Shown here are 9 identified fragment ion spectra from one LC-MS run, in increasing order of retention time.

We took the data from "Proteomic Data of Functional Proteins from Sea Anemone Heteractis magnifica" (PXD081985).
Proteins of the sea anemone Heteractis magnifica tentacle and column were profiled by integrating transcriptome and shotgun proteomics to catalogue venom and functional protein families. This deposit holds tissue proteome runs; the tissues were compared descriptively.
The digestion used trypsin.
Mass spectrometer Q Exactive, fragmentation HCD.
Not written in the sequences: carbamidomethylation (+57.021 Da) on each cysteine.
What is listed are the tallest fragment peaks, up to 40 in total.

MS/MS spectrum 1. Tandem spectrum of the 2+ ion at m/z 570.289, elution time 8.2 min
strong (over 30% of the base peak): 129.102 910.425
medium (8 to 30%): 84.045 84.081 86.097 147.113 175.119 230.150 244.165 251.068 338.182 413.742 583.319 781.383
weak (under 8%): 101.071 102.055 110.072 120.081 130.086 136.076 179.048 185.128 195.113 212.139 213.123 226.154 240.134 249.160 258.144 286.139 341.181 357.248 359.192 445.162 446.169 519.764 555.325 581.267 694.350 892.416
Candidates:
* TKESINEYR (prob. 99%)
Mods: none
Share of listed intensity explained: 45%
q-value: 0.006
Observed mass: 1138.563 Da
Peaks accounted for: 84.045 Imm-E-18, 84.081 Imm-K-17, 86.097 Imm-L/I, 102.055 Imm-E, 136.076 Imm-Y, 175.119 y1, 212.139 b2-18, 213.123 b2-17, 230.150 b2, 338.182 y2, 341.181 b3-18, 359.192 b3, 519.764 y8^2, 581.267 y4, 694.350 y5, 781.383 y6, 892.416 y7-18, 910.425 y7

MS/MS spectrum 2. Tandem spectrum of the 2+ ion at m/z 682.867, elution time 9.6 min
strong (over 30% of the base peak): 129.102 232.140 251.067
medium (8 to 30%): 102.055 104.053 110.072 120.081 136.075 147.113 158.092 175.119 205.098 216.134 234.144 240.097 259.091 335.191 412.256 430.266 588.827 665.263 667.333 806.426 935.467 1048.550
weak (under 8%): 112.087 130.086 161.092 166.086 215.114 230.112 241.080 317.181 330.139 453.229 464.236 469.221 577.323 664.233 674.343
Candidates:
* TSKLETQLETSK (prob. 99%)
Mods: none
Share of listed intensity explained: 47%
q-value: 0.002
Observed mass: 1363.719 Da
Peaks accounted for: 102.055 Imm-E, 129.102 y1-18, 130.086 y1-17, 147.113 y1, 161.092 a2, 216.134 y2-18, 234.144 y2, 317.181 b3, 335.191 y3, 412.256 b4-18, 430.266 b4, 464.236 y4, 577.323 y5, 588.827 y10^2, 806.426 y7, 935.467 y8, 1048.550 y9

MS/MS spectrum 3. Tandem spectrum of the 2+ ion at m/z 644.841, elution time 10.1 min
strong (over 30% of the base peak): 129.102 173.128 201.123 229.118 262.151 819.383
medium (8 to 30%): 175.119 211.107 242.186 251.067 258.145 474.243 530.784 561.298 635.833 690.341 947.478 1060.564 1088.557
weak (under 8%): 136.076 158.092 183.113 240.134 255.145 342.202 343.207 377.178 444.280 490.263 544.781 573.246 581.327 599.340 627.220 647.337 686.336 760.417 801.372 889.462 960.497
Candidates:
* SIGAAELEGEKGK (prob. 99%)
Mods: none
Share of listed intensity explained: 35%
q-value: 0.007
Observed mass: 1287.667 Da
Peaks accounted for: 129.102 y1-18, 173.128 a2, 183.113 b2-18, 201.123 b2, 240.134 b3-18, 258.145 b3, 544.781 y11^2, 635.833 precursor-18^2, 647.337 y6, 760.417 y7, 889.462 y8, 960.497 y9, 1088.557 y11

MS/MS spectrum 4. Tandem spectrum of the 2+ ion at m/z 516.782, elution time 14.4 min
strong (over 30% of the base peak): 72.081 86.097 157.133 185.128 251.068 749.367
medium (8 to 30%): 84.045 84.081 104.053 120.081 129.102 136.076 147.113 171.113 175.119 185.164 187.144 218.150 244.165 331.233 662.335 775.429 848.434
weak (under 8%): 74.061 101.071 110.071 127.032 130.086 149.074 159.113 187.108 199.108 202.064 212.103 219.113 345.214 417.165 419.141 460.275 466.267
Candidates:
* ALVSSDELAK (prob. 99%)
Mods: none
Share of listed intensity explained: 69%
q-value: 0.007
Observed mass: 1031.549 Da
Peaks accounted for: 72.081 Imm-V, 84.045 Imm-E-18, 84.081 Imm-K-17, 86.097 Imm-L/I, 129.102 y1-18, 130.086 y1-17, 147.113 y1, 157.133 a2, 159.113 int(VS-28), 185.128 b2, 187.108 int(VS), 218.150 y2, 331.233 y3, 419.141 int(SSDE), 460.275 y4, 662.335 y6, 749.367 y7, 848.434 y8

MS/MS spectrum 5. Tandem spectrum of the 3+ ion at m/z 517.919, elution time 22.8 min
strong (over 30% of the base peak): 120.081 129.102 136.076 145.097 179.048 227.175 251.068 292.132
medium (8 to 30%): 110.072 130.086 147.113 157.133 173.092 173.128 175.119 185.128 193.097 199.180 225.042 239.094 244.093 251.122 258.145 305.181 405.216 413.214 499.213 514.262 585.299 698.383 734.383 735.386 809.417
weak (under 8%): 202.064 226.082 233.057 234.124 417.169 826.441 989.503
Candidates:
* TAENFYQLATHEK (prob. 99%)
Mods: none
Share of listed intensity explained: 51%
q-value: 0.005
Observed mass: 1550.735 Da
Peaks accounted for: 110.072 Imm-H, 120.081 Imm-F, 129.102 y1-18, 130.086 y1-17, 136.076 Imm-Y, 145.097 a2, 147.113 y1, 157.133 int(LA-28), 173.092 b2, 185.128 int(LA), 226.082 int(EN-18), 244.093 int(EN), 258.145 y2-18, 405.216 int(YQL), 413.214 y3, 514.262 y4, 585.299 y5, 698.383 y6, 809.417 y7-17, 826.441 y7, 989.503 y8

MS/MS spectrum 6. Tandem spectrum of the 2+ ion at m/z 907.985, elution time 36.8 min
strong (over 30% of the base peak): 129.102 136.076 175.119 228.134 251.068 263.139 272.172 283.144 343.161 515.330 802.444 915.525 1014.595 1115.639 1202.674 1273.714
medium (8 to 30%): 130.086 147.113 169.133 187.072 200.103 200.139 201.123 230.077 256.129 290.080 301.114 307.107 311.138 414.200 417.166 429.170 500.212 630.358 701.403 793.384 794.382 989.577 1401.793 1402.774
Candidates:
* INDAQASTVITADQIVR (prob. 99%)
Mods: none
Share of listed intensity explained: 54%
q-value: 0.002
Observed mass: 1813.955 Da
Peaks accounted for: 175.119 y1, 187.072 int(DA), 200.103 int(AQ), 200.139 a2, 201.123 int(TV), 228.134 b2, 230.077 int(ND), 301.114 int(NDA), 343.161 b3, 414.200 b4, 429.170 int(NDAQ), 515.330 y4, 630.358 y5, 802.444 y7, 915.525 y8, 1014.595 y9, 1115.639 y10, 1202.674 y11, 1273.714 y12

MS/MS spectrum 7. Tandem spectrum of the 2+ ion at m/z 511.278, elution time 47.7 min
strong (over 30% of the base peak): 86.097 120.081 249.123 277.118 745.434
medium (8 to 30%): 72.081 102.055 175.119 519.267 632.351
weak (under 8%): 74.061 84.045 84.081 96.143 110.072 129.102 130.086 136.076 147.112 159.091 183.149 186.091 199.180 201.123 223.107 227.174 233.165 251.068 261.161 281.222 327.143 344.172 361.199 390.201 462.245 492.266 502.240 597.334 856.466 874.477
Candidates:
* FELLGTWR (prob. 99%)
Mods: none
Share of listed intensity explained: 84%
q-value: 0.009
Observed mass: 1020.541 Da
Peaks accounted for: 74.061 Imm-T, 84.045 Imm-E-18, 86.097 Imm-L/I, 102.055 Imm-E, 120.081 Imm-F, 159.091 Imm-W, 175.119 y1, 199.180 int(LL-28), 227.174 int(LL), 249.123 a2, 277.118 b2, 344.172 y2-17, 361.199 y2, 390.201 b3, 462.245 y3, 502.240 y4-17, 519.267 y4, 632.351 y5, 745.434 y6, 856.466 y7-18, 874.477 y7

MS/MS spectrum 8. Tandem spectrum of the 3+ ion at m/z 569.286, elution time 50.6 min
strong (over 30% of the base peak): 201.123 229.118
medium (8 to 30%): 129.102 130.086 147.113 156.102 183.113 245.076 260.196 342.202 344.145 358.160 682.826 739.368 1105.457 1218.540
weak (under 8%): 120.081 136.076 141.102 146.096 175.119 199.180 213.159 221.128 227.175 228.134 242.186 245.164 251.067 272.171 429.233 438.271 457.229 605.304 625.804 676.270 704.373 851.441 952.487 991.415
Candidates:
* DILNSIDREMSGDLK (prob. 90%)
Mods: none
Share of listed intensity explained: 61%
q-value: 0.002
Observed mass: 1704.836 Da
Peaks accounted for: 129.102 y1-18, 130.086 y1-17, 147.113 y1, 199.180 int(IL-28), 201.123 a2, 227.175 int(IL), 228.134 int(LN), 229.118 b2, 242.186 y2-18, 260.196 y2, 342.202 b3, 625.804 y11^2, 682.826 y12^2, 739.368 y13^2

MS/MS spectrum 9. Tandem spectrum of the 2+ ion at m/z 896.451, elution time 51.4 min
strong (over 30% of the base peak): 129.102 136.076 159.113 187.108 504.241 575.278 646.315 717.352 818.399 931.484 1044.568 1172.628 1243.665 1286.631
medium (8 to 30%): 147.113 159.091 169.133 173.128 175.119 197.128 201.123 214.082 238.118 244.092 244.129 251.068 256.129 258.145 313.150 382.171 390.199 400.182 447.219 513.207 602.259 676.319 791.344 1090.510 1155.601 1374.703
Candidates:
* SVGSSMAQLLTAAAGGNEK (prob. 99%)
Mods: none
Share of listed intensity explained: 74%
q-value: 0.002
Observed mass: 1790.887 Da
Peaks accounted for: 129.102 y1-18, 147.113 y1, 159.113 a2, 187.108 b2, 244.092 int(NE), 244.129 b3, 258.145 y2-18, 313.150 b4-18, 390.199 y3, 400.182 b5-18, 447.219 y4, 504.241 y5, 575.278 y6, 602.259 b7-18, 646.315 y7, 717.352 y8, 818.399 y9, 931.484 y10, 1044.568 y11, 1155.601 y12-17, 1172.628 y12, 1243.665 y13, 1374.703 y14